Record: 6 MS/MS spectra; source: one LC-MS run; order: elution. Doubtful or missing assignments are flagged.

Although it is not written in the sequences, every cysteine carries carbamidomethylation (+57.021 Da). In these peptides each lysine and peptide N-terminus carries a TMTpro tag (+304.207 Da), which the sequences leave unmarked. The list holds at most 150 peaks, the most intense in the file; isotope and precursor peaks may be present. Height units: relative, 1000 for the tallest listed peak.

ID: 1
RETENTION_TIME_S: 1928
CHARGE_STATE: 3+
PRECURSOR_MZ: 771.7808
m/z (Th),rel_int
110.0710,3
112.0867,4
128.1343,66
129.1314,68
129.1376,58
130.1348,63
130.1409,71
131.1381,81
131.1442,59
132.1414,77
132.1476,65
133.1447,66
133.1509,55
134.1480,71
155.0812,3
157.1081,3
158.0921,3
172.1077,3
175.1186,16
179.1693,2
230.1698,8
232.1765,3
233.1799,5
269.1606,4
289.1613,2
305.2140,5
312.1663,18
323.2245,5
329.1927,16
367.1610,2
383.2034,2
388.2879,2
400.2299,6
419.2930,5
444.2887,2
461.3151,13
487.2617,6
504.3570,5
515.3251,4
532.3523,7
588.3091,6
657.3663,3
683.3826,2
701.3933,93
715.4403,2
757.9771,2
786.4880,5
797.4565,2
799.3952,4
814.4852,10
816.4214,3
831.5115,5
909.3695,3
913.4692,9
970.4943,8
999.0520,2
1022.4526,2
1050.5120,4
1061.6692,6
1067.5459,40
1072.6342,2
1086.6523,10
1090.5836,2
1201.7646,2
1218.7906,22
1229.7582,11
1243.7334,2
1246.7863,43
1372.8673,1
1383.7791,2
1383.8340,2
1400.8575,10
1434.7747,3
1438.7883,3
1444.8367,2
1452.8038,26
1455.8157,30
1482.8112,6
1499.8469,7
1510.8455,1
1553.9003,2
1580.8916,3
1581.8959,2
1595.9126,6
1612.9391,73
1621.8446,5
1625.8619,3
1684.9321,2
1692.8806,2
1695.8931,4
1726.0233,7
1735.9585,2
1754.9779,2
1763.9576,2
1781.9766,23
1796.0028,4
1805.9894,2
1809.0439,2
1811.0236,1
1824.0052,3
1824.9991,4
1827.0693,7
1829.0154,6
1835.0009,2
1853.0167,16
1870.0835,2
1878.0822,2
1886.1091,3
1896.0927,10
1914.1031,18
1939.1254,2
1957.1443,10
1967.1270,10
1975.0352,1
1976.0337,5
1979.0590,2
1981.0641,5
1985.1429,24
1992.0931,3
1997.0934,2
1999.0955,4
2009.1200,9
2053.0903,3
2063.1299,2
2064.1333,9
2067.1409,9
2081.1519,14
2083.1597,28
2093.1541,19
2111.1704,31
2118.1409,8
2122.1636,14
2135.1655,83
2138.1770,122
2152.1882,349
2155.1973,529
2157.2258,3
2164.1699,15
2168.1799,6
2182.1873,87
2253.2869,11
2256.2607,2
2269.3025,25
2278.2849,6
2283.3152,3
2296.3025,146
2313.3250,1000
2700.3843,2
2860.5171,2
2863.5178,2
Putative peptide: RAPGQKPGPDLTSAPGR
Estimated probability: 90%
Theoretical neutral mass: 2312.3210 Da
Peaks accounted for: imm(R-NH3) at 112.0867 | reporter at 128.1343 | reporter at 129.1314 | reporter at 129.1376 | reporter at 130.1348 | reporter at 130.1409 | reporter at 131.1381 | reporter at 131.1442 | reporter at 132.1414 | reporter at 132.1476 | reporter at 133.1447 | reporter at 133.1509 | reporter at 134.1480 | y(1)-H2O at 157.1081 | y(1)-NH3 at 158.0921 | y(1) at 175.1186 | intact tag at 305.2140 | y(3)-NH3 at 312.1663 | y(3) at 329.1927 | y(4)-NH3 at 383.2034 | y(4) at 400.2299 | b(1) at 461.3151 | y(5) at 487.2617 | a(2) at 504.3570 | b(2)-NH3 at 515.3251 | b(2) at 532.3523 | y(6) at 588.3091 | y(7)-H2O at 683.3826 | y(7) at 701.3933 | a(5) at 786.4880 | b(5)-NH3 at 797.4565 | y(8)-NH3 at 799.3952 | b(5) at 814.4852 | y(8) at 816.4214 | y(9) at 913.4692 | y(10) at 970.4943 | y(11)-NH3 at 1050.5120 | y(11) at 1067.5459 | a(6) at 1218.7906 | b(6)-NH3 at 1229.7582 | b(6) at 1246.7863 | a(8) at 1372.8673 | b(8)-NH3 at 1383.8340 | b(8) at 1400.8575 | y(12)-NH3 at 1482.8112 | y(12) at 1499.8469 | b(10)-NH3 at 1595.9126 | b(10) at 1612.9391 | y(14) at 1684.9321 | b(11) at 1726.0233 | y(15)-H2O at 1763.9576 | y(15) at 1781.9766 | b(12) at 1827.0693 | y(16)-H2O at 1835.0009 | y(16) at 1853.0167 | a(13) at 1886.1091 | b(13)-H2O at 1896.0927 | b(13) at 1914.1031 | a(14) at 1957.1443 | b(14)-H2O at 1967.1270 | b(14) at 1985.1429 | parent at 2313.3250

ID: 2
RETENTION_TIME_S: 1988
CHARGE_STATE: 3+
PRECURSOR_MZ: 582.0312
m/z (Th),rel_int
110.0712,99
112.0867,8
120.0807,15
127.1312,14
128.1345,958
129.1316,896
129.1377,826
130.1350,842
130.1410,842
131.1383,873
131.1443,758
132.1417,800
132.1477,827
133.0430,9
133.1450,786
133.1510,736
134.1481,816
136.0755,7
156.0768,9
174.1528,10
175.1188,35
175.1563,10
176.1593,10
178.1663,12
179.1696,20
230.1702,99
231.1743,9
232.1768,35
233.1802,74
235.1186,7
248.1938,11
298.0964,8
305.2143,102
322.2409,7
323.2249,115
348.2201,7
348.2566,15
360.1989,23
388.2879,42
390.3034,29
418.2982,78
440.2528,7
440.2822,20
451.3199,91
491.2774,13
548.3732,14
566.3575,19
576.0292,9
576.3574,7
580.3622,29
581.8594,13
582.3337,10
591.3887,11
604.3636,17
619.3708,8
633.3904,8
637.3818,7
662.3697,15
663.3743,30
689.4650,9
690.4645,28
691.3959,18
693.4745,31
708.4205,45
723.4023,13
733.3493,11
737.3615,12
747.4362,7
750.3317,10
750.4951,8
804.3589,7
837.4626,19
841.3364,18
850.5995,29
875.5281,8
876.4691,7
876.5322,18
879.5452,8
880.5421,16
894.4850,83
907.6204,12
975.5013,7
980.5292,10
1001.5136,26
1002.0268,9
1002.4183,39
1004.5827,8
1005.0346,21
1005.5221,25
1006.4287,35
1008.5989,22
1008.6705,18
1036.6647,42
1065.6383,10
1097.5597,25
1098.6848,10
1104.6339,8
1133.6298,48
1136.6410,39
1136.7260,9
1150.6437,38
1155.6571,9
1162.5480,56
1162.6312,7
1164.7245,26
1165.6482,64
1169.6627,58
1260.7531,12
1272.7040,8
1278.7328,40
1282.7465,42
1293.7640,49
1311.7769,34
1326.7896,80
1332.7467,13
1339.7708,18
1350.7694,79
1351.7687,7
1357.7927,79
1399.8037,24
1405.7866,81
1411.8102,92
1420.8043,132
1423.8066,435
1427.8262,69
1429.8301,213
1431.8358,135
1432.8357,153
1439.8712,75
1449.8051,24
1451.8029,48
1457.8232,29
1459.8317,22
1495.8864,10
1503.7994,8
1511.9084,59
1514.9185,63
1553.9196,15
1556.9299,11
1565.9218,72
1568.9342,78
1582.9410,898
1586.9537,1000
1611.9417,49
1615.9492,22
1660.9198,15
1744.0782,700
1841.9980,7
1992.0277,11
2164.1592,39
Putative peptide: LKGEQEK
Estimated probability: 55%
Close rivals: IKGEQEK, 35%
Peaks accounted for under the best match: reporter at 127.1312 | reporter at 128.1345 | reporter at 129.1316 | reporter at 129.1377 | reporter at 130.1350 | reporter at 130.1410 | reporter at 131.1383 | reporter at 131.1443 | reporter at 132.1417 | reporter at 132.1477 | reporter at 133.1450 | reporter at 133.1510 | reporter at 134.1481 | intact tag at 305.2143 | a(1) at 390.3034 | b(1) at 418.2982 | y(1) at 451.3199 | parent-H2O+++ at 576.0292 | y(2) at 580.3622 | y(3)-NH3 at 691.3959 | y(3) at 708.4205 | y(4) at 837.4626 | b(2) at 850.5995 | y(5)-H2O at 876.4691 | y(5) at 894.4850 | b(3) at 907.6204 | a(4) at 1008.6705 | b(4) at 1036.6647 | a(5) at 1136.7260 | b(5) at 1164.7245 | b(6) at 1293.7640 | y(6) at 1326.7896 | parent at 1744.0782

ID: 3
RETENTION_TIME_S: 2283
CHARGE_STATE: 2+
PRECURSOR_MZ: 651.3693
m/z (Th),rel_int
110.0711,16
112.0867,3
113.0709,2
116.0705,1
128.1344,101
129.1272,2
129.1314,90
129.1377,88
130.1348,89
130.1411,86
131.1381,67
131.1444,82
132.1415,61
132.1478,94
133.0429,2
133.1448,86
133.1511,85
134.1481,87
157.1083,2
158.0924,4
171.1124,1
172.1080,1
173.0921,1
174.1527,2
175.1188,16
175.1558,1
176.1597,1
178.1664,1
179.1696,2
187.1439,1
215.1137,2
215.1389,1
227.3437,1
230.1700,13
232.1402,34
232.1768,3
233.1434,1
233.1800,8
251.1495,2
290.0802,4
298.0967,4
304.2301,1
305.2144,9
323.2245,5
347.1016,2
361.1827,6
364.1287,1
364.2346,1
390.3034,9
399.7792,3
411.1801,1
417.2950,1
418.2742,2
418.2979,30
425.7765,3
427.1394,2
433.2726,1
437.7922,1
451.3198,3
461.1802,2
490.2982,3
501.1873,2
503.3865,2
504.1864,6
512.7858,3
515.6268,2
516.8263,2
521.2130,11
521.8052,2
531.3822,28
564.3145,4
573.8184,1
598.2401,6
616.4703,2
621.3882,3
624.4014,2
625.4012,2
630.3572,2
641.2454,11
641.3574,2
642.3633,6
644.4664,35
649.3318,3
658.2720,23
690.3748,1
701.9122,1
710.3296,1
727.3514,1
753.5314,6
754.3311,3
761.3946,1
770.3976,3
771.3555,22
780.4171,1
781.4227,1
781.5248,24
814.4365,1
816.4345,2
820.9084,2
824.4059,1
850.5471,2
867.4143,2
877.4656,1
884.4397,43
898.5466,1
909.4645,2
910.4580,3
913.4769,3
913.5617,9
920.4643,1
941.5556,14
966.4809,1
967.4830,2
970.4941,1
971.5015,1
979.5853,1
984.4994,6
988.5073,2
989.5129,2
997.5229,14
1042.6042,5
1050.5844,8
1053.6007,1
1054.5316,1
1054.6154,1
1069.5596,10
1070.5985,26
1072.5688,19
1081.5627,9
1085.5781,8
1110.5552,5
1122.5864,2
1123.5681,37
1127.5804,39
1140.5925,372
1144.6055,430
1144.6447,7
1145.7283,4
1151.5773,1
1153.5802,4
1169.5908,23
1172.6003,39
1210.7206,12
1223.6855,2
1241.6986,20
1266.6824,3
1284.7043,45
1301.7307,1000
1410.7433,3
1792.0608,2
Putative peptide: LLLHCEGR
Estimated probability: 90%
Theoretical neutral mass: 1300.7246 Da
Peaks accounted for: imm(H) at 110.0711 | imm(R-NH3) at 112.0867 | reporter at 128.1344 | reporter at 129.1272 | reporter at 129.1314 | reporter at 129.1377 | reporter at 130.1348 | reporter at 130.1411 | reporter at 131.1381 | reporter at 131.1444 | reporter at 132.1415 | reporter at 132.1478 | imm(C(cam)) at 133.0429 | reporter at 133.1448 | reporter at 133.1511 | reporter at 134.1481 | y(1)-H2O at 157.1083 | y(1)-NH3 at 158.0924 | y(1) at 175.1188 | y(2)-NH3 at 215.1137 | y(2) at 232.1402 | y(2) iso1 at 233.1434 | intact tag at 305.2144 | y(3) at 361.1827 | a(1) at 390.3034 | b(1) at 418.2979 | a(2) at 503.3865 | y(4)-NH3 at 504.1864 | y(4) at 521.2130 | b(2) at 531.3822 | b(7)++ at 564.3145 | a(3) at 616.4703 | y(5)-NH3 at 641.2454 | parent-H2O++ at 642.3633 | b(3) at 644.4664 | y(5) at 658.2720 | a(4) at 753.5314 | y(6)-NH3 at 754.3311 | y(6) at 771.3555 | b(4) at 781.5248 | y(7)-NH3 at 867.4143 | y(7) at 884.4397 | a(5) at 913.5617 | b(5) at 941.5556 | a(6) at 1042.6042 | b(6) at 1070.5985 | parent at 1301.7307

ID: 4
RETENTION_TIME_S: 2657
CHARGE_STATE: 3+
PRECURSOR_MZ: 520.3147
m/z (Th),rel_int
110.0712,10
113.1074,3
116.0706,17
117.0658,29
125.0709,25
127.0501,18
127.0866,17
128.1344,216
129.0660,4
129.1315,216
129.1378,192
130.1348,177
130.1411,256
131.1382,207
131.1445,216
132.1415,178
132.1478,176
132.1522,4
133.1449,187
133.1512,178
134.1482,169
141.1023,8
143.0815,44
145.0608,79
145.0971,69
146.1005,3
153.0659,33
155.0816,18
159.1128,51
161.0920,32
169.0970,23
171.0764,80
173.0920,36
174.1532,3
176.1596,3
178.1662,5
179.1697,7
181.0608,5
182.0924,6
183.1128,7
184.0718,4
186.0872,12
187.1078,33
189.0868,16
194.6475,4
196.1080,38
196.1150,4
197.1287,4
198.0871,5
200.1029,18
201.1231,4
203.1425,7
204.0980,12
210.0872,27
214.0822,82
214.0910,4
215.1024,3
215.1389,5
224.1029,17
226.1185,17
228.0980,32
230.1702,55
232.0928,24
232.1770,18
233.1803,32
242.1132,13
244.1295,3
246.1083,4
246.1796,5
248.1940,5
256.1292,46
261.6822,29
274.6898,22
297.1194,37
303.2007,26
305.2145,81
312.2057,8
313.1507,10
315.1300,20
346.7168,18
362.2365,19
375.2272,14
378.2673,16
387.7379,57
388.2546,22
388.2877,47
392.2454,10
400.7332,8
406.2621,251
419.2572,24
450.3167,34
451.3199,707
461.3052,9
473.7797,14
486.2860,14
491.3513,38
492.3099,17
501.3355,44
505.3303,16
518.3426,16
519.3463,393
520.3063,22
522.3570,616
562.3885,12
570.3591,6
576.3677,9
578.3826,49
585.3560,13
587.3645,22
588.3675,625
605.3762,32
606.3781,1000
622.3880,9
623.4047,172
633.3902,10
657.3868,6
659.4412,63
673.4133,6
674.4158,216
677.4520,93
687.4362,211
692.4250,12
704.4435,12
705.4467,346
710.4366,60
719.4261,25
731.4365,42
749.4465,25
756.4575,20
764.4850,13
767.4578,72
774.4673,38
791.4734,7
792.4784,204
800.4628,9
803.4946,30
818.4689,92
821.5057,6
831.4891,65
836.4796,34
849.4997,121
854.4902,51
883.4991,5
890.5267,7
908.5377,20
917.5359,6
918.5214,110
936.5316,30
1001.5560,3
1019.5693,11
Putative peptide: TISVSGSTAK
Estimated probability: 99%
Theoretical neutral mass: 1557.9223 Da
Peaks accounted for: int. SG-CO at 117.0658 | int. SG-H2O at 127.0501 | reporter at 128.1344 | reporter at 129.1315 | reporter at 129.1378 | reporter at 130.1348 | reporter at 130.1411 | reporter at 131.1382 | reporter at 131.1445 | reporter at 132.1415 | reporter at 132.1478 | reporter at 132.1522 | reporter at 133.1449 | reporter at 133.1512 | reporter at 134.1482 | int. SG at 145.0608 | int. TA-CO at 145.0971 | int. TA-CO iso1 at 146.1005 | int. TA-H2O at 155.0816 | int. SV-CO at 159.1128 | int. ST-CO at 161.0920 | int. SV-H2O at 169.0970 | int. ST-H2O at 171.0764 | int. TA at 173.0920 | int. IS-H2O at 183.1128 | int. SV at 187.1078 | int. ST at 189.0868 | int. IS at 201.1231 | int. SGS-H2O at 214.0822 | int. VSG-H2O at 226.1185 | int. GST-H2O at 228.0980 | int. SGS at 232.0928 | int. VSG at 244.1295 | int. GST at 246.1083 | y(2)++ at 261.6822 | y(3)-H2O++ at 303.2007 | intact tag at 305.2145 | y(3)++ at 312.2057 | y(4)-H2O++ at 346.7168 | y(5)-H2O++ at 375.2272 | a(1) at 378.2673 | b(1) at 406.2621 | y(1) at 451.3199 | a(2) at 491.3513 | b(2)-H2O at 501.3355 | y(2)-NH3 at 505.3303 | y(2) at 522.3570 | a(3) at 578.3826 | b(3)-H2O at 588.3675 | b(3) at 606.3781 | y(3) at 623.4047 | a(4) at 677.4520 | b(4)-H2O at 687.4362 | y(4)-H2O at 692.4250 | b(4) at 705.4467 | y(4) at 710.4366 | y(5)-H2O at 749.4465 | a(5) at 764.4850 | y(5) at 767.4578 | b(5)-H2O at 774.4673 | b(5) at 792.4784 | a(6) at 821.5057 | b(6)-H2O at 831.4891 | y(6)-H2O at 836.4796 | b(6) at 849.4997 | y(6) at 854.4902 | a(7) at 908.5377 | b(7)-H2O at 918.5214 | b(7) at 936.5316 | b(8)-H2O at 1019.5693

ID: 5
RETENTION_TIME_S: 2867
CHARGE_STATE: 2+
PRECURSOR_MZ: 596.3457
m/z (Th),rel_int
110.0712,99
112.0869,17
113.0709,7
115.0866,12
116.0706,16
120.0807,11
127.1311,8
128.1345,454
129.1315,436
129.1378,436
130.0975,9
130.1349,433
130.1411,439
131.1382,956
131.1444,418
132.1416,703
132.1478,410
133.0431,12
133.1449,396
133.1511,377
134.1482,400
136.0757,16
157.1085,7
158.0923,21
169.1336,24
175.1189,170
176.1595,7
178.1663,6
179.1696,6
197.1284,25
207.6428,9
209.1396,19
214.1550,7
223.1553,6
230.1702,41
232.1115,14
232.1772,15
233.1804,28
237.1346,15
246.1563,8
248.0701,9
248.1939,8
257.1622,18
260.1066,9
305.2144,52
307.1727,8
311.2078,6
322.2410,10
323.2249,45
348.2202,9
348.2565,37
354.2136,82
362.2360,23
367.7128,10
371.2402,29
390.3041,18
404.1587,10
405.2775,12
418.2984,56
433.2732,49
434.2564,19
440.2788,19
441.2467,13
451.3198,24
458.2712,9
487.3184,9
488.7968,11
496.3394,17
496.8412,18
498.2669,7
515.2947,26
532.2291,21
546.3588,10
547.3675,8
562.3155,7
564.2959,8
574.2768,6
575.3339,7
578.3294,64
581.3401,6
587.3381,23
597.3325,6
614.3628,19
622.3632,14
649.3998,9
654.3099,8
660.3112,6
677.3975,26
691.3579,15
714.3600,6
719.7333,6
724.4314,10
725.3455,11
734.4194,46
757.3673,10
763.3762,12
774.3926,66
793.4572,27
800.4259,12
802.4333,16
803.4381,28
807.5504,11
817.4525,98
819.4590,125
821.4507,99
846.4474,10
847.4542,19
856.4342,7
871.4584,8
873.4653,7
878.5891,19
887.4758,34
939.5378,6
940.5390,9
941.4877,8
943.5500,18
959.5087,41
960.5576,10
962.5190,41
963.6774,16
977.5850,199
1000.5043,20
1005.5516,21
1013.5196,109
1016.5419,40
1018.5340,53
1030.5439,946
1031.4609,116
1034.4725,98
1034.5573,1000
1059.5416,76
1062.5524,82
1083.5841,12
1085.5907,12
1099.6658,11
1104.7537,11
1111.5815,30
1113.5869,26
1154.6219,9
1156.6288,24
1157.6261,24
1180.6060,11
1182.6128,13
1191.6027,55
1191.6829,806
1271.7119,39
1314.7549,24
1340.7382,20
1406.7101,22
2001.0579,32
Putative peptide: LCVGSPVR
Estimated probability: 90%
Theoretical neutral mass: 1190.6766 Da
Peaks accounted for: imm(R-NH3) at 112.0869 | reporter at 127.1311 | reporter at 128.1345 | reporter at 129.1315 | reporter at 129.1378 | reporter at 130.1349 | reporter at 130.1411 | reporter at 131.1382 | reporter at 131.1444 | reporter at 132.1416 | reporter at 132.1478 | imm(C(cam)) at 133.0431 | reporter at 133.1449 | reporter at 133.1511 | reporter at 134.1482 | y(1)-H2O at 157.1085 | y(1)-NH3 at 158.0923 | y(1) at 175.1189 | y(2)-NH3 at 257.1622 | intact tag at 305.2144 | y(3)-NH3 at 354.2136 | y(3) at 371.2402 | a(1) at 390.3041 | b(1) at 418.2984 | y(4)-NH3 at 441.2467 | y(4) at 458.2712 | y(5)-NH3 at 498.2669 | y(5) at 515.2947 | b(2) at 578.3294 | parent-H2O++ at 587.3381 | y(6) at 614.3628 | a(3) at 649.3998 | b(3) at 677.3975 | b(4) at 734.4194 | y(7)-NH3 at 757.3673 | y(7) at 774.3926 | a(5) at 793.4572 | b(5)-H2O at 803.4381 | b(5) at 821.4507 | parent at 1191.6829

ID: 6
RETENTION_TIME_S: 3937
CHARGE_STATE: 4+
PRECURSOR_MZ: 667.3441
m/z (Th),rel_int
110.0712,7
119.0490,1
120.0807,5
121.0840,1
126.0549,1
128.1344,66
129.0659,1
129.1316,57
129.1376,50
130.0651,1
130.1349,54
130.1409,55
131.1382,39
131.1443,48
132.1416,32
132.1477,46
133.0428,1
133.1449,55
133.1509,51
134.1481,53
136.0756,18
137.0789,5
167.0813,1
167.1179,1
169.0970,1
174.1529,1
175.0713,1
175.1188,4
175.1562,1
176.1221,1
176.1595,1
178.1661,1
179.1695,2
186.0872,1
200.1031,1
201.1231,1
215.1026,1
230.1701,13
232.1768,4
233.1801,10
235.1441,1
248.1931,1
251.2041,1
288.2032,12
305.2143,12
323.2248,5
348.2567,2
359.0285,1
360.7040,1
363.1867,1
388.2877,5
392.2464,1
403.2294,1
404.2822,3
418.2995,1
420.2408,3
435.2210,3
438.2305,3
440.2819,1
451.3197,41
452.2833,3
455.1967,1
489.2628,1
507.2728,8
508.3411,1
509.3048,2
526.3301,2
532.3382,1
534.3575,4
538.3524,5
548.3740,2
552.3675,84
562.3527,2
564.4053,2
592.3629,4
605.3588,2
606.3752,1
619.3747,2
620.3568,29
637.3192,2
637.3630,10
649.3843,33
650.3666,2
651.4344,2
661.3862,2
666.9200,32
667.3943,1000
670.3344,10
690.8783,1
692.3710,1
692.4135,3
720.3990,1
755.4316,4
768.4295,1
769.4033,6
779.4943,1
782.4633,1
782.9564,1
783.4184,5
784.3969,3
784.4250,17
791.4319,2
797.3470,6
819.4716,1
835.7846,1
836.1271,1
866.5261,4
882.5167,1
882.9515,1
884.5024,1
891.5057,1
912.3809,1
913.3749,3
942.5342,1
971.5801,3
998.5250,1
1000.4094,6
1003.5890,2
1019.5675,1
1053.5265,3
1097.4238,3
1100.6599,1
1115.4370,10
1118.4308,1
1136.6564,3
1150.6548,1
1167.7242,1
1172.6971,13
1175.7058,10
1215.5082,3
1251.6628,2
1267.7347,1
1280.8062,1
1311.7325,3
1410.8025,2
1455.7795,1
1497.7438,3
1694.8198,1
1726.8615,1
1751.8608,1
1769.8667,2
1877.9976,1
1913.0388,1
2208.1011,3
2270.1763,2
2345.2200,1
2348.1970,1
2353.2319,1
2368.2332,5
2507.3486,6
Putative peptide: FGQM(+15.99)LGSNMTEFHSQISK
Estimated probability: 98%
Theoretical neutral mass: 2665.3489 Da
Peaks accounted for: imm(H) at 110.0712 | imm(F) at 120.0807 | imm(F) iso1 at 121.0840 | reporter at 128.1344 | reporter at 129.1316 | reporter at 129.1376 | reporter at 130.1349 | reporter at 130.1409 | reporter at 131.1382 | reporter at 131.1443 | reporter at 132.1416 | reporter at 132.1477 | reporter at 133.1449 | reporter at 133.1509 | reporter at 134.1481 | intact tag at 305.2143 | y(1) at 451.3197 | b(1) at 452.2833 | b(2) at 509.3048 | y(2) at 538.3524 | b(3) at 637.3630 | y(3) at 651.4344 | y(9)++ at 690.8783 | b(4)-CH4SO at 720.3990 | y(4) at 779.4943 | b(4) at 784.3969 | y(5) at 866.5261 | y(6) at 1003.5890 | y(7) at 1150.6548 | y(13)-H2O at 1751.8608 | y(13) at 1769.8667

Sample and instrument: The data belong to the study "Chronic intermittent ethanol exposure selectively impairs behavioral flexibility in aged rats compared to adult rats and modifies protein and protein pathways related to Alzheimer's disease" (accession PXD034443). Taxonomy: Rattus norvegicus. Conditions of this sample: material: hippocampus; time: aged (70 weeks old at start); tmt mix: ethanol gavage and water gavage rats; fraction: 10. Digest: trypsin. Instrument | Q Exactive HF.